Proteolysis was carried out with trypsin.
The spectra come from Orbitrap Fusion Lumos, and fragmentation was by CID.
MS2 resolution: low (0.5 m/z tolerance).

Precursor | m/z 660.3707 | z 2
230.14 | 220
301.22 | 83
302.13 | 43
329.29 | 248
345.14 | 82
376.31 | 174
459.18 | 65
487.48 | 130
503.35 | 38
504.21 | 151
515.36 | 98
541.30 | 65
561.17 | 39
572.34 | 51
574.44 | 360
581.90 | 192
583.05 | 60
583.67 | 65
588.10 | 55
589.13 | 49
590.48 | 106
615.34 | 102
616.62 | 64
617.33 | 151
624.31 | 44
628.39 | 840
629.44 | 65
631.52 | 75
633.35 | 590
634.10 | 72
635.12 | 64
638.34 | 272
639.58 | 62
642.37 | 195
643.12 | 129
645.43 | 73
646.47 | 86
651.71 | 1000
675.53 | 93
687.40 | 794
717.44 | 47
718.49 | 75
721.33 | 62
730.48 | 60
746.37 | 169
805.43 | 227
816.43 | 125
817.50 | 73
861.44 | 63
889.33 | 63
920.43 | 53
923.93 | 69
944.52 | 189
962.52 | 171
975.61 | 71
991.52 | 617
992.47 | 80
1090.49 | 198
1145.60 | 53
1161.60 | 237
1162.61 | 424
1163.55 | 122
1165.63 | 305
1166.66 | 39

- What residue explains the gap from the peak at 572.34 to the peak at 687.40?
  For a gap of 115.06, the match is aspartate (D), with residue mass 115.03.

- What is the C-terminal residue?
  Lysine, i.e. K.

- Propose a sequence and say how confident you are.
  #1 [TMT6plex]-VWGDEQK[TMT6plex] - 99%

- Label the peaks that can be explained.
  a1 at 301.22, b1 at 329.29, y1 at 376.31, a2 or y6-18(2+) at 487.48, y2 at 504.21, b2 at 515.36, b3 at 572.34, y3-18 at 615.34, y3 at 633.35, precursor-18(2+) at 651.71, b4 at 687.40, y4-18 at 730.48, y5 at 805.43, b5 at 816.43, b5+i at 817.50, b6 at 944.52, y6 at 991.52, y6+i at 992.47